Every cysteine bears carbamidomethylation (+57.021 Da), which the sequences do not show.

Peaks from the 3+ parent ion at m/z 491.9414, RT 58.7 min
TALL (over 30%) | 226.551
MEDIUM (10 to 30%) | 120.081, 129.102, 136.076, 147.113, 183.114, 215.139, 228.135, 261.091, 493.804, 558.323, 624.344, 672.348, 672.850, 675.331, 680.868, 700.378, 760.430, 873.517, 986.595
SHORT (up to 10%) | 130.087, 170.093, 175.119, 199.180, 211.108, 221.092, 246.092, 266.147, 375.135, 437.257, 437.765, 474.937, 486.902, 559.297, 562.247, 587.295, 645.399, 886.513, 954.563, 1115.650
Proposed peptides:
#1 LNMEIIDRLQTK [confident]
Chemical formula: C63H112N18O20S | Monoisotopic mass: 1472.8021 Da | Precursor mass error: +0.2 ppm | Share of listed intensity explained: 43% | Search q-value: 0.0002 | Protein: Argonaute-like protein (FOMPIDRAFT_1058570, S8FRA0) | Order not shown by the fragments: R8-T11
Marked peaks: 129.102 [y_1-H2O] | 130.087 [y_1-NH3] | 147.113 [y_1] | 211.108 [b_2-NH3] | 228.135 [b_2] | 375.135 [int. NME] | 437.257 [y_7++] | 493.804 [y_8++] | 558.323 [y_9++] | 645.399 [y_5] | 672.348 [y_11-NH3++] | 672.850 [y_11-NH3++ isotope] | 680.868 [y_11++] | 760.430 [y_6] | 873.517 [y_7] | 986.595 [y_8] | 1115.650 [y_9]

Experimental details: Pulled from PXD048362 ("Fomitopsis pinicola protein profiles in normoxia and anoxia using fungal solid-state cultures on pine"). The origin of the sample is Fomitopsis pinicola. Proteolytic enzyme: trypsin. Source instrument: Orbitrap Exploris 480.